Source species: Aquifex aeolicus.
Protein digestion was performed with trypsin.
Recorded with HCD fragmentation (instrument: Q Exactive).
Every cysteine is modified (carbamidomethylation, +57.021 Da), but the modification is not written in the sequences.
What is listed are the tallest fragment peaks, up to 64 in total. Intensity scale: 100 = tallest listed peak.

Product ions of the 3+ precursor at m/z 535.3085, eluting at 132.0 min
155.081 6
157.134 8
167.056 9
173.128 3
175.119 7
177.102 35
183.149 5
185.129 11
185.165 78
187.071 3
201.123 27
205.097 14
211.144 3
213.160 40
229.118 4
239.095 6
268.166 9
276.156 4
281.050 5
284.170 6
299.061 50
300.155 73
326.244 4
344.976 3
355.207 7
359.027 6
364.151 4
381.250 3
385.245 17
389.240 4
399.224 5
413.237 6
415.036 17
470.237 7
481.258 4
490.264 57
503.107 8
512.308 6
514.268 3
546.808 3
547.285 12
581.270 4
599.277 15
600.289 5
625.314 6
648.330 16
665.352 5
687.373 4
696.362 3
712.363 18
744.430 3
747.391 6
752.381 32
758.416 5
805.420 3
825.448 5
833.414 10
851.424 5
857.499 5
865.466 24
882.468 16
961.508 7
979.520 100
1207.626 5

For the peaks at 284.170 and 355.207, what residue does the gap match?
Gap 71.037: alanine (A), residue mass 71.037.

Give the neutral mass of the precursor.
The expression (m/z − 1.00728) × 3 evaluates to 1602.904 Da.

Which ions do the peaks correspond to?
284.170 [y2], 355.207 [y3], 470.237 [y4], 599.277 [y5], 712.363 [y6], 825.448 [y7], 882.468 [y8], 979.520 [y9], 490.264 [y9^2], 546.808 [y10^2], 1207.626 [y11], 213.160 [b2], 326.244 [b3], 512.308 [b5], 581.270 [y5-H2O], 961.508 [y9-H2O], 481.258 [y9-H2O^2], 687.373 [y13-H2O^2], 185.165 [a2], 155.081 [int. PG], 157.134 [int. IA-CO], 183.149 [int. IP-CO], 185.129 [int. IA], 187.071 [int. AD], 201.123 [int. DI-CO], 211.144 [int. IP], 229.118 [int. DI], 268.166 [int. IPG], 300.155 [int. IAD], 381.250 [int. IPGL], 399.224 [int. VIAD], 413.237 [int. IADI]

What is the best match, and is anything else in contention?
LVIADIPGLIEDAHK
ID confidence: 99%

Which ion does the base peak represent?
m/z 979.520 is due to y9, that is, the last 9 residues (PGLIEDAHK), charge 1+.

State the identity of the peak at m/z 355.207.
Ion: y3. m/z: 355.207. Corresponds to the last 3 residues (AHK), charge 1+.